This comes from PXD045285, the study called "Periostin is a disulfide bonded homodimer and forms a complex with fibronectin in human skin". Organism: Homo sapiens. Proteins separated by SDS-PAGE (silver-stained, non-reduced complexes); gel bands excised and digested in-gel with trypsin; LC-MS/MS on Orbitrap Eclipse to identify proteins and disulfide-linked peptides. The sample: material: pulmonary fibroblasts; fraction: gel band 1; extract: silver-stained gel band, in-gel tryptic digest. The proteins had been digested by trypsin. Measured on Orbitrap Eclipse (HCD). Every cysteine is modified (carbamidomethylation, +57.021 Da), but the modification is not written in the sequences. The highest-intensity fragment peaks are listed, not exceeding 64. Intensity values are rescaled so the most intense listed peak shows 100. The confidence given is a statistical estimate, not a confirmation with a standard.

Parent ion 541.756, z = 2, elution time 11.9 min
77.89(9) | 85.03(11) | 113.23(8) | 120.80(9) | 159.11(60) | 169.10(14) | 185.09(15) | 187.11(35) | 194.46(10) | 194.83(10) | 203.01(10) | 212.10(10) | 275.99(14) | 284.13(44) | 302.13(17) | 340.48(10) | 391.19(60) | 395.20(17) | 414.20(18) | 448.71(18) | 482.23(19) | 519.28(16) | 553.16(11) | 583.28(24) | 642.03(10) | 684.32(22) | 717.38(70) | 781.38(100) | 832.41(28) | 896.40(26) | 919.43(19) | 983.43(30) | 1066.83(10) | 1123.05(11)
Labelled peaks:
| m/z | ion |
|---|---|
| 395.20 | y3+ +TM[Oxidation]K |
| 482.23 | y4+ +S |
| 583.28 | y5+ +T |
| 684.32 | y6+ +T |
| 781.38 | y7+ +P |
| 391.19 | y7++ |
| 896.40 | y8+ +D |
| 448.71 | y8++ |
| 983.43 | y9+ +S |
| 187.11 | b2+ +VS |
| 302.13 | b3+ +D |
| 519.28 | y5-CH4SO+ |
| 717.38 | y7-CH4SO+ |
| 832.41 | y8-CH4SO+ |
| 919.43 | y9-CH4SO+ |
| 169.10 | b2-H2O+ |
| 284.13 | b3-H2O+ |
| 159.11 | a2+ |
Candidates:
1) VSDPTTSTM[Oxidation]K	0.99
Modified residues: oxidation on M9; Formula: C43H75N11O19S; Calculated mass: 1081.4961 Da; Protein: Collagen alpha-1(XII) chain (COL12A1, Q99715); Location: 822-831; Order not shown by the fragments: T8-K10